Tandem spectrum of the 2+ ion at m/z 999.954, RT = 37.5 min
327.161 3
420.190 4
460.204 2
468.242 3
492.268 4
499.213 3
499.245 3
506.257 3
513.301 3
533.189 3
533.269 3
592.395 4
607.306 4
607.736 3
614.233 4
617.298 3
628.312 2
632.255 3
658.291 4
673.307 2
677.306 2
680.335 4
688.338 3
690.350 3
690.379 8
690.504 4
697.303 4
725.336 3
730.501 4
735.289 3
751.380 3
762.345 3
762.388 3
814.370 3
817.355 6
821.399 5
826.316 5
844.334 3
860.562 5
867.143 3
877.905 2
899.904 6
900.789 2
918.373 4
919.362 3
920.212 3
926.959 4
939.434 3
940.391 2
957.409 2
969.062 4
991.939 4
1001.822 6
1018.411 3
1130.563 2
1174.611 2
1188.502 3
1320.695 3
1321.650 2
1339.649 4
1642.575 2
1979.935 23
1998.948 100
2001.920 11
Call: VTGSN(+0.98)GDPDIGSFAGYDIGR [fairly high, 85%]
Molecular formula: C85H127N23O33
Calculated monoisotopic mass: 1997.8967 Da
Bond coverage: 7 of 19
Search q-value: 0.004
Observed mass: 1997.893 Da
Annotation: {"899.904": "y18++", "826.316": "b9-H2O", "614.233": "b7-H2O", "680.335": "y6", "499.213": "b6-H2O", "632.255": "b7", "327.161": "b4-H2O", "844.334": "b9", "751.380": "y7", "940.391": "b10-NH3", "460.204": "b5", "957.409": "b10"}

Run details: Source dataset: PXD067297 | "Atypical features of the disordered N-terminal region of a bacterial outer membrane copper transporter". The biological material was derived from Caulobacter vibrioides NA1000. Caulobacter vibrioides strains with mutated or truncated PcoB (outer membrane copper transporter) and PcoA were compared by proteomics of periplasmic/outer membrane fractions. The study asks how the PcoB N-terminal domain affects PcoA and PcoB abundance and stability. Experimental condition: strain: NA1000; medium: PYE. Peptides were produced with trypsin as the protease. Measured on timsTOF Pro.